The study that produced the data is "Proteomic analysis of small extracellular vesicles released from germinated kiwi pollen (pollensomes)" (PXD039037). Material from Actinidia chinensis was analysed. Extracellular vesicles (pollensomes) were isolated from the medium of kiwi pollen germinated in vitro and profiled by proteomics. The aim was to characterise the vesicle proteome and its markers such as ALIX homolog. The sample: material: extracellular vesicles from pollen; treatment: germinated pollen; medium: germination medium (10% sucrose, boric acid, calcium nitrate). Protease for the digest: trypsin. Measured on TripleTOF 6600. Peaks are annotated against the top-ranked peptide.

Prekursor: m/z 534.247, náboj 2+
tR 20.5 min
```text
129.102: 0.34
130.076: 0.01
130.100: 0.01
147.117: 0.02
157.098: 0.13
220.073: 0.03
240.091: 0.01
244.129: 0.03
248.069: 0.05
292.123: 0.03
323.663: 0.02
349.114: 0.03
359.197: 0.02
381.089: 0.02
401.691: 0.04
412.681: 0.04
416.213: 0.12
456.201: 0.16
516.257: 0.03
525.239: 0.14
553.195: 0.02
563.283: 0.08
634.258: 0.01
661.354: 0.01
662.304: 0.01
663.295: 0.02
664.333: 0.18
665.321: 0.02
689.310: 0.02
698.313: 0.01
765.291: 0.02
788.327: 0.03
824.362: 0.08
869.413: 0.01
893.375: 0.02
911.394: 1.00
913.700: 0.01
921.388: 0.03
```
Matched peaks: y3 at 359.197 | y4 at 416.213 | y5 at 563.283 | y6 at 664.333 | y7 at 824.362 | y7^2+ at 412.681 | y8 at 911.394 | y8^2+ at 456.201 | b2 at 157.098 | b3 at 244.129 | b9 at 921.388 | y6-H2O^2+ at 323.663 | y8-H2O at 893.375 | b6-H2O at 634.258 | a2 at 129.102 | parent-H2O^2+ at 525.239 | int. SC(+57.02) at 248.069
Peptide call: GVSC(+57.02)TFGPDK
Match probability: 99%
Modifications: carbamidomethylation on C4; Elemental formula: C45H70N12O16S; Calculated mass: 1066.4753 Da; Bonds covered: 7 of 9; Residues the ladder does not order: G1-V2, P8-D9